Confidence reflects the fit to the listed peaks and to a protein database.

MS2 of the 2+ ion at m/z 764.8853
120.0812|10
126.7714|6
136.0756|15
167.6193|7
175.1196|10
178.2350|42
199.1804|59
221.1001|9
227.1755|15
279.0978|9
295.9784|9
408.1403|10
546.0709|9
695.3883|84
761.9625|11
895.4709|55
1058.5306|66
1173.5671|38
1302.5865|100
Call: LLEDYEAPLYFR, 99%
Modified residues: none
Elemental formula: C73H105N15O21
Monoisotopic mass: 1527.7609 Da
Precursor error: -3.2 ppm
Explained intensity: 84%
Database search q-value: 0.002
Protein: Bifunctional arginine demethylase and lysyl-hydroxylase PSR (LOC113501895, A0A7E5WFT0)
Location: 151-162
Taxon: Trichoplusia ni
Neutral mass: 1527.756 Da
Stretches of unproven order: E6-A7, P8-F11
Assigned peaks:
| m/z | ion |
|---|---|
| 120.0812 | Imm-F |
| 136.0756 | Imm-Y |
| 175.1196 | y1 |
| 199.1804 | a2 |
| 227.1755 | b2 |
| 279.0978 | int(DY) |
| 408.1403 | int(EDY) |
| 695.3883 | y5 |
| 895.4709 | y7 |
| 1058.5306 | y8 |
| 1173.5671 | y9 |
| 1302.5865 | y10 |

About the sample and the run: Species listed for the study: Spodoptera frugiperda and Trichoplusia ni. The sample: strain: High Five; material: cells; extract: tryptic peptides, high pH reversed-phase prefractionated; method: MaxQuant Andromeda peak list, HCD FTMS. Proteolytic enzyme: trypsin. Processing: isotope clusters collapsed and converted to charge 1; other peaks left as measured.